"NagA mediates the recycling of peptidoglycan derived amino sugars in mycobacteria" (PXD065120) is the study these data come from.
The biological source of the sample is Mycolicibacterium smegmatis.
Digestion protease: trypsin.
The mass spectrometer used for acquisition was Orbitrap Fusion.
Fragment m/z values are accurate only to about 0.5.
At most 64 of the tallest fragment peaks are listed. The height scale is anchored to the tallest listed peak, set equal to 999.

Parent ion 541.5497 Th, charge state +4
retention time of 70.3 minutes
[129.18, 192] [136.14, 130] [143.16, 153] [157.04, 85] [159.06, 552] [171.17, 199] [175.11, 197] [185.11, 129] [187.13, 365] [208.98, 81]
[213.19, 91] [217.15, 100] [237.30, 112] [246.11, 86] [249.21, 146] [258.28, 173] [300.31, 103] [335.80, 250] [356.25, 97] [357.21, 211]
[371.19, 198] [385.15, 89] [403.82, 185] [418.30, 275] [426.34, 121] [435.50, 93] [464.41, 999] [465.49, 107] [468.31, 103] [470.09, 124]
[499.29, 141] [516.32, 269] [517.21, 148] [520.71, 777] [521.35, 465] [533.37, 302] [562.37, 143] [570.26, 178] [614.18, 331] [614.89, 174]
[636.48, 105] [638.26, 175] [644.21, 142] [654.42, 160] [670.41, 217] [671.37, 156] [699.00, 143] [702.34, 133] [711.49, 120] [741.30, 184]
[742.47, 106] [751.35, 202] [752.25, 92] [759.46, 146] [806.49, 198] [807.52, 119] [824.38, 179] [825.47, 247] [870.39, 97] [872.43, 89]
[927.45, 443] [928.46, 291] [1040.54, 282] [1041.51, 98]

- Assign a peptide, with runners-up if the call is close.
  - LKDLPSLGISVLGEAHDTAAR (prob. 0.99)

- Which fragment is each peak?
  464.41: y9(2+) | 520.71: y10(2+) | 159.06: y3(2+) | 927.45: y9 | 614.18: y12(2+) | 533.37: y5 | 928.46: y9 M+1 | 1040.54: y10 | 418.30: y4 | 335.80: y6(2+) | 670.41: y6 or y13(2+) | 357.21: b3 | 806.49: b8-H2O | 371.19: y7(2+) | 175.11: y1 | 741.30: y7 | 570.26: y11(2+) | 654.42: b6 | 562.37: b11(2+) | 699.00: y14(2+) | 742.47: y7 M+1 | 1041.51: y10 M+1 | 870.39: y8 | 246.11: y2